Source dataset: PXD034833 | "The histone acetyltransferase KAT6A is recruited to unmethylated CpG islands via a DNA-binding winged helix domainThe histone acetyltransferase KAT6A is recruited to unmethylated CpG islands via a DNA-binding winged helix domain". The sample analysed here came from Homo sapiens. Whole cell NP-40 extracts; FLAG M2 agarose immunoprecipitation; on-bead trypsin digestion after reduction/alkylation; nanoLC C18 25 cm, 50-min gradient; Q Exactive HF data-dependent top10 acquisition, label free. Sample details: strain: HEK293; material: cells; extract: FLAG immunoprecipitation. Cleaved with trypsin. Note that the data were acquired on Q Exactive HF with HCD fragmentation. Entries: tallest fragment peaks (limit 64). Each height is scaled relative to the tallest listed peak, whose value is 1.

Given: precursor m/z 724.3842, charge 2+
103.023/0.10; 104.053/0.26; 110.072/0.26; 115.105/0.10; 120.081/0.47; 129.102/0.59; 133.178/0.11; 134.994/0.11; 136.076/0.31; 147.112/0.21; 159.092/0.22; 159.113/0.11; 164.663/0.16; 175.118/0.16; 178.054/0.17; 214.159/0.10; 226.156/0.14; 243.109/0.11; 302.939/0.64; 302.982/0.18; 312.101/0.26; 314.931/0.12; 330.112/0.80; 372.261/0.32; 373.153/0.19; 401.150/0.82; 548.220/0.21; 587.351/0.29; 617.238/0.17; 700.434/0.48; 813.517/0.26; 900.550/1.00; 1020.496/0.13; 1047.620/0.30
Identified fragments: 104.053 (immonium M) | 120.081 (immonium F) | 129.102 (y1-H2O) | 147.112 (y1) | 226.156 (internal PK) | 312.101 (b3-H2O) | 330.112 (b3) | 372.261 (y3) | 373.153 (a4) | 401.150 (b4) | 548.220 (b5) | 587.351 (y5) | 617.238 (b6-H2O) | 700.434 (y6) | 813.517 (y7) | 900.550 (y8) | 1047.620 (y9)
Shortlist:
* (-17.03)-QSMAFSILNTPKK | 0.99
Formula: C65H106N16O19S
Calculated mass: 1446.7541 Da
Intensity explained: 69%
Bond coverage: 8 of 12
Precursor neutral mass: 1446.754 Da